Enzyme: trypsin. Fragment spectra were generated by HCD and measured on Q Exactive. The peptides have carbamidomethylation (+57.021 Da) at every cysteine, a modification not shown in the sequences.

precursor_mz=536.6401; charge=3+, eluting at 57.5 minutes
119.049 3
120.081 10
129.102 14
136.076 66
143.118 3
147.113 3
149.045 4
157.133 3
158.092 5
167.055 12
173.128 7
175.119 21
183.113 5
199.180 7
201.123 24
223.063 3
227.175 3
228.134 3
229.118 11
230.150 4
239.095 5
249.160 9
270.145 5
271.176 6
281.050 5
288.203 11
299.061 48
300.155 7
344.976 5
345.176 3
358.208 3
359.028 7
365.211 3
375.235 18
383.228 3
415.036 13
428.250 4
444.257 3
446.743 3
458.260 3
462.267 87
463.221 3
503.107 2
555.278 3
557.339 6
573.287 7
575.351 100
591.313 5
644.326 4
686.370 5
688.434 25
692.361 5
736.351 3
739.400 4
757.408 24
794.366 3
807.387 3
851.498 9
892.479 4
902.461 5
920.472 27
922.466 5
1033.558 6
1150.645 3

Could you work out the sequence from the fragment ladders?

Since the precursor at m/z 536.6401 has charge 3+, its neutral mass is 1606.898 Da.

y ladder as read from the C-terminus, with water plus a proton (19.018) as the base:
y1 175.119: +156.101 = R
y2 288.203: +113.084 = L/I
y3 375.235: +87.032 = S
y4 462.267: +87.032 = S
y5 575.351: +113.084 = L/I
y6 688.434: +113.083 = L/I
y7 851.498: +163.064 = Y
y ion 1150.645: +299.147 = perhaps L/I + W (order unknown)
Interval from the last y ion to the full peptide (MH+): 457.26 = a gap of unknown composition

The b ladder begins at 1.007 (a proton) and is read from the N-terminus:
b2 229.118: +228.111 = perhaps D + L/I, or E + V, or M + P (order unknown)
b4 458.260: +229.142 = perhaps K + T (order unknown)
b5 573.287: +115.027 = D
b6 686.370: +113.083 = L/I
b7 757.408: +71.038 = A
b8 920.472: +163.064 = Y
b9 1033.558: +113.086 = L/I

From these steps alone: {228.111}{229.142}DLAYLLSSLR. Each L may be isoleucine.

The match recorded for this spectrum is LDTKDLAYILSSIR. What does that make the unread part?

228.111 = LD (calculated 228.111)
229.142 = TK (calculated 229.143)
Calculated mass 1606.893 Da; observed 1606.898 Da.

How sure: 99%
Fragment annotation: y5 at 575.351, y4 at 462.267, immonium Y at 136.076, b8 at 920.472, y6 at 688.434, b7 at 757.408, a2 at 201.123, y1 at 175.119, y3 at 375.235, y2 at 288.203, b2 at 229.118, y7 at 851.498, internal-IL-CO at 199.180, internal-DLA at 300.155, b5 at 573.287, y2-NH3 at 271.176, b9 at 1033.558, y5-H2O at 557.339, b6 at 686.370, b8-H2O at 902.461, y1-NH3 at 158.092, a8 at 892.479, internal-TK at 230.150, b7-H2O at 739.400, internal-KDLA at 428.250, internal-IL at 227.175, b5-H2O at 555.278, internal-DLAY at 463.221, y4-H2O at 444.257, b4 at 458.260, y10 at 1150.645, y3-NH3 at 358.208, internal-DTK at 345.176